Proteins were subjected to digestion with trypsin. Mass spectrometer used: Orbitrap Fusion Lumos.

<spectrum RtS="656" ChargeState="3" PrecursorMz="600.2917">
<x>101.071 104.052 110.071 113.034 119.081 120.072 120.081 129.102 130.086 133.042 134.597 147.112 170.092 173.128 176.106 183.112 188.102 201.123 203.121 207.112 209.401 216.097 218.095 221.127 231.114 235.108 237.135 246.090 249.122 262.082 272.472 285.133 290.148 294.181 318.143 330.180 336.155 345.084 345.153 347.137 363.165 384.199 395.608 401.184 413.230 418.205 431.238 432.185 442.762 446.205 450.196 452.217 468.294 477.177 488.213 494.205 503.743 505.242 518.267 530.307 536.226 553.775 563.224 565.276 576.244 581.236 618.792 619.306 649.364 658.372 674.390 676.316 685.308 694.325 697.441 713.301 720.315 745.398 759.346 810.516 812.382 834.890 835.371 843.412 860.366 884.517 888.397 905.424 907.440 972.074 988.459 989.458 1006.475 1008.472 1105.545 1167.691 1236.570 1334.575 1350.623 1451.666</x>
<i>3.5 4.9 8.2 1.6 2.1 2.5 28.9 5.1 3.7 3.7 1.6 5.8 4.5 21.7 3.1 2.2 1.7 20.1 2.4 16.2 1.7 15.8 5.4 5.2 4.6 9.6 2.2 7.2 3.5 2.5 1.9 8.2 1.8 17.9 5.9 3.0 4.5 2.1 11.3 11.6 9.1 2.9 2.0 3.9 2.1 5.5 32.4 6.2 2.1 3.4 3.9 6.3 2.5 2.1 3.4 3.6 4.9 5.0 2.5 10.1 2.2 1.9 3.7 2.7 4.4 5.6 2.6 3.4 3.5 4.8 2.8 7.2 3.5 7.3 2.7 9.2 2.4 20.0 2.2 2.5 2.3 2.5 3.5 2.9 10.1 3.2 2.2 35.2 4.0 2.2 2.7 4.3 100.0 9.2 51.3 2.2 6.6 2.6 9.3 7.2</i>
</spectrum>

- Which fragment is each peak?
  y1 +K: 147.112
y2 +F: 294.181
y3 +H: 431.238
y4 +V: 530.307
y5 +Q: 658.372
y6 +S: 745.398
y7 +C[Carbamidomethyl]: 905.424
y8 +T: 1006.475
y8^2: 503.743
y9 +V: 1105.545
y10 +M: 1236.570
y10^2: 618.792
y11 +N: 1350.623
y12 +T: 1451.666
b2 +IS: 201.123
b6: 694.325
y1-H2O: 129.102
y1-NH3: 130.086
y3-H2O: 413.230
y7-NH3: 888.397
y8-H2O: 988.459
y8-NH3: 989.458
b2-H2O: 183.112
b3-H2O: 330.180
b6-H2O: 676.316
a2: 173.128
internal TN-CO: 188.102
internal MV-CO: 203.121
internal SF-CO: 207.112
internal TN: 216.097
internal NM-CO: 218.095
internal FT-CO: 221.127
internal MV: 231.114
internal SF: 235.108
internal VH: 237.135
internal NM: 246.090
internal FT: 249.122
internal HF: 285.133
internal SFT-H2O: 318.143
internal SFT: 336.155
internal FTN-H2O: 345.153
internal TNM: 347.137
internal FTN: 363.165
internal VHF: 384.199
internal TNMV: 446.205
internal SFTN: 450.196
internal TC[Carbamidomethyl]SQ: 477.177
internal FTNM: 494.205
immonium Q: 101.071
immonium M: 104.052
immonium H: 110.071
immonium F: 120.081
immonium C(cam): 133.042

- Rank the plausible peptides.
  ISFTNMVTC[Carbamidomethyl]SQVHFK
Conf.: confident
Could also be: nothing close

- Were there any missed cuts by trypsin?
  No, none.

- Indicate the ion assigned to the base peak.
  For m/z 1006.475, the assignment is y8: the last 8 residues (TCSQVHFK), charge 1+.